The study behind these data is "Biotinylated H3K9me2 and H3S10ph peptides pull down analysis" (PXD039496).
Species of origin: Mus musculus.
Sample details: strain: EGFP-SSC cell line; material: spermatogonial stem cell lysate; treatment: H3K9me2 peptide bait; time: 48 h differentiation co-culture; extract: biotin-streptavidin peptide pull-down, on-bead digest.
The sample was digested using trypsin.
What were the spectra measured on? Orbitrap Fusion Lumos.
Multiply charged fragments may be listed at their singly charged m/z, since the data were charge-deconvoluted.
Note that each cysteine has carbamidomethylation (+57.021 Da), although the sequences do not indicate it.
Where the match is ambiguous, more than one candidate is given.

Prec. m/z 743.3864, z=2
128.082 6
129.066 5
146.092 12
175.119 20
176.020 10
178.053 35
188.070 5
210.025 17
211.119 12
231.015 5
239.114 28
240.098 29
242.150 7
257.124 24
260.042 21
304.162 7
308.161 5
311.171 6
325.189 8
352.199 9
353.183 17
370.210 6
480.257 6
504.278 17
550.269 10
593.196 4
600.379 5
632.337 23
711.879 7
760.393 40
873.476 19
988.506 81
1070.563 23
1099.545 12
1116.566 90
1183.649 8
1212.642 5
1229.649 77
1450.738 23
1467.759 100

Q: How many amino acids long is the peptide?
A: A total of 12 residues.

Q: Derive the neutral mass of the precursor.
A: First m/z − 1.00728, then × 2: 1484.758 Da.

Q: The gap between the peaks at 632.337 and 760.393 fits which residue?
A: The distance between the peaks is 128.056, which fits the residue mass of glutamine (Q), 128.059.

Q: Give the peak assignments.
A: y1 at 175.119, b2-H2O at 239.114, b2-NH3 at 240.098, int QI at 242.150, b2 at 257.124, y2 at 304.162, b3-H2O at 352.199, b3-NH3 at 353.183, b3 at 370.210, b4-H2O at 480.257, y4 at 504.278, y9-NH3²⁺ at 550.269, y5 at 632.337, y6 at 760.393, y7 at 873.476, y8 at 988.506, y9-NH3 at 1099.545, y9 at 1116.566, y10 at 1229.649

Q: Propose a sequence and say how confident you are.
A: QQIQS(+27.99)IQQSIER
Probability: 90%

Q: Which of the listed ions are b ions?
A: b2 and b3.

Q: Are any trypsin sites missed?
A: Missed cleavages: none.